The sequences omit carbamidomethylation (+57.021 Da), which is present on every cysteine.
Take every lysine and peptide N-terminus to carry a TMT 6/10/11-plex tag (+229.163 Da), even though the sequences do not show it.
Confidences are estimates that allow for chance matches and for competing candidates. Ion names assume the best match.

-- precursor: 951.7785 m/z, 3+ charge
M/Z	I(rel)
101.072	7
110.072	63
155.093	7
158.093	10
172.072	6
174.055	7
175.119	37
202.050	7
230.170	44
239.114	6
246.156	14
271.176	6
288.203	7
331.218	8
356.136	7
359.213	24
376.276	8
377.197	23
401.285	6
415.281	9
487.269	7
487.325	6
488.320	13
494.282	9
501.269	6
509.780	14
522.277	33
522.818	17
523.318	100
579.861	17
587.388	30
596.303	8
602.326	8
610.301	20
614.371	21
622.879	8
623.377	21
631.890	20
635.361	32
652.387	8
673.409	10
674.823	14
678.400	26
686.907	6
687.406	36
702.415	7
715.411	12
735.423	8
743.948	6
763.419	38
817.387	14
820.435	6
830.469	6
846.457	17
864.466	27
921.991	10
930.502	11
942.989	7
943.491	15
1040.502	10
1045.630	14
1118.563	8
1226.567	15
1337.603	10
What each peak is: 175.119 -> y1, 288.203 -> y2, 401.285 -> y3, 488.320 -> y4, 587.388 -> y5, 702.415 -> y6, 830.469 -> y7, 1118.563 -> y9, 359.213 -> b1, 522.277 -> b2, 635.361 -> b3, 763.419 -> b4, 864.466 -> b5, 501.269 -> b6 2+, 610.301 -> b7 2+, 674.823 -> b8 2+, 158.093 -> y1-NH3, 271.176 -> y2-NH3, 846.457 -> b5-H2O, 331.218 -> a1, 494.282 -> a2, 735.423 -> a4, 239.114 -> int TH, 356.136 -> int HW[Dioxidation], 101.072 -> imm. Q, 110.072 -> imm. H, 230.170 -> whole tag
Ranking: {"EYLQTHW[Dioxidation]EEEECQQDVSLLR": 0.90}
Elemental formula: C119[13C]4H186N31[15N]O44S
Precursor mass error: +0.4 ppm
Matched intensity: 48%
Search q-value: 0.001
Protein: Enolase-phosphatase E1 (Enoph1, Q8BGB7)
Protein positions: 41-60

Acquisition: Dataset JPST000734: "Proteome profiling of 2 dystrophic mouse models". organism=Mus musculus. Experimental condition: strain: C57BL/6 background; material: tibialis anterior muscle; health: mixed: healthy and Duchenne muscular dystrophy models; time: 16 weeks of age; multiplexed genotypes: wild type, mdx, mdx52 (3 mice each); fraction: IEF fraction 24. Proteolytic enzyme: trypsin. Acquisition: HCD on Q Exactive.